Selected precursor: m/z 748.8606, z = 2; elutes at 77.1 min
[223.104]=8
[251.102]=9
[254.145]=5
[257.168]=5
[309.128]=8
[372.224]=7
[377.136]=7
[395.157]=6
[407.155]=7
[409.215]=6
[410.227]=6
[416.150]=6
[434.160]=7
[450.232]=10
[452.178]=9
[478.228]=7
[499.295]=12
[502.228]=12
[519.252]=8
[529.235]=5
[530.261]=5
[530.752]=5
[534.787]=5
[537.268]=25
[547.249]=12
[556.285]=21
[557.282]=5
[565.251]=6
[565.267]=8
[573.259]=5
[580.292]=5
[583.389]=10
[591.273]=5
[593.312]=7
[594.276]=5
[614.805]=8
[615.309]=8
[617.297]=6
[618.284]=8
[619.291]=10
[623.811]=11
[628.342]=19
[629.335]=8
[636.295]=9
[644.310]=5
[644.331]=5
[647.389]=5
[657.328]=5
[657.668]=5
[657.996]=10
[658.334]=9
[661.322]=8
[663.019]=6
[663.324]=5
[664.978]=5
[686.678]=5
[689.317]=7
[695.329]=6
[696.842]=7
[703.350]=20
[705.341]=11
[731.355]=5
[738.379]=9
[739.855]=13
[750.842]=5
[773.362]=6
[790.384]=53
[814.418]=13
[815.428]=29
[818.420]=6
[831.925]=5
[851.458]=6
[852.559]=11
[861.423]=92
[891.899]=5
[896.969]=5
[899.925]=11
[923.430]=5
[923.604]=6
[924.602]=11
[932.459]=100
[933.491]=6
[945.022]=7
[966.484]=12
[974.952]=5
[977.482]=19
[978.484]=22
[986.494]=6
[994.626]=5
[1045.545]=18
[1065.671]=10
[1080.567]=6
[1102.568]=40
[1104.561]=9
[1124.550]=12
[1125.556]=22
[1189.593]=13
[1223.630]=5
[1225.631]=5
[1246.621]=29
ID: SYGSGLAASFFSFR
Chance of being right: 99%
Modified residues: none
Formula: C70H97N17O20
Monoisotopic mass: 1495.7096 Da
Mass error: -2.0 ppm
Intensity explained: 50%
Bonds covered: 11 of 13
Protein match: Hydroxymethylglutaryl-CoA synthase, mitochondrial (HMGCS2, P54868)
Location: 411-424
Protein's organism: Homo sapiens
Measured neutral mass: 1495.707 Da
Fragment matches: y8 932.46; y7 861.42; y6 790.38; y10 1102.57; y12 1246.62; a6 537.27; y4 556.29; y5 703.35; y9 1045.55; precursor-H2O²⁺ 739.86; y11 1189.59; b6-H2O 547.25; y13²⁺ 705.34; y12²⁺ 623.81; b2 251.10; b5 452.18; b7 636.30; b7-H2O 618.28; a2 223.10; y12-NH3²⁺ 615.31; y12-H2O²⁺ 614.81; b6 565.27; y13-NH3²⁺ 696.84; b5-H2O 434.16; b8-H2O 689.32; b4 395.16; y3 409.22; y6-NH3 773.36; b10-H2O 923.43

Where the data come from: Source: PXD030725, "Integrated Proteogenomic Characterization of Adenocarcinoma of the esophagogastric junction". The biological source of the sample is Homo sapiens. Experimental condition: material: esophagogastric junction tissue. Digestion: trypsin. MS instrument: autoflex.